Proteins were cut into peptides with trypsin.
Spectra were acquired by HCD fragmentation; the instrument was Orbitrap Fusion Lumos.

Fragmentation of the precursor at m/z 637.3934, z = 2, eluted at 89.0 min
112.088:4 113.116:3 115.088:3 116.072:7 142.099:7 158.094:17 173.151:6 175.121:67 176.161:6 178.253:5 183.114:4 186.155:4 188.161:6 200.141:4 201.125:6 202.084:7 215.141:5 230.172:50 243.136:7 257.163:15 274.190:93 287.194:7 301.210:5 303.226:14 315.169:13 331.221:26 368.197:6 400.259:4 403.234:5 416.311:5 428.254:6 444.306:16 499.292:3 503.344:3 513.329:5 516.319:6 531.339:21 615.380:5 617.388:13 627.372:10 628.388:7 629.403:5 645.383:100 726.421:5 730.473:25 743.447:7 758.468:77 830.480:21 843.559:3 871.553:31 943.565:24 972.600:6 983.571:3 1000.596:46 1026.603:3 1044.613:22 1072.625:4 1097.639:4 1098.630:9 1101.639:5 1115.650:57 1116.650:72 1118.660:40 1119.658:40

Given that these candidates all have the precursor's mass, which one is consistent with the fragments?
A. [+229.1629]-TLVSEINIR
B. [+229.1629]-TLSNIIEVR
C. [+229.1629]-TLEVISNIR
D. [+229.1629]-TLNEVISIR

B, [+229.1629]-TLSNIIEVR.

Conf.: 99%
Ion assignments:
m/z 175.12: y1
m/z 274.19: y2
m/z 403.23: y3
m/z 516.32: y4
m/z 629.40: y5
m/z 743.45: y6
m/z 830.48: y7
m/z 943.57: y8
m/z 331.22: b1
m/z 444.31: b2
m/z 531.34: b3
m/z 645.38: b4
m/z 758.47: b5
m/z 871.55: b6
m/z 1000.60: b7
m/z 158.09: y1-NH3
m/z 257.16: y2-NH3
m/z 499.29: y4-NH3
m/z 726.42: y6-NH3
m/z 513.33: b3-H2O
m/z 627.37: b4-H2O
m/z 983.57: b7-NH3
m/z 303.23: a1
m/z 416.31: a2
m/z 503.34: a3
m/z 617.39: a4
m/z 730.47: a5
m/z 843.56: a6
m/z 972.60: a7
m/z 628.39: precursor-H2O++
m/z 183.11: LS-H2O internal
m/z 201.13: LS internal
m/z 202.08: SN internal
m/z 215.14: IE-CO internal
m/z 243.14: IE internal
m/z 315.17: LSN internal
m/z 428.25: LSNI internal
m/z 112.09: Imm-R-NH3
m/z 230.17: cleaved tag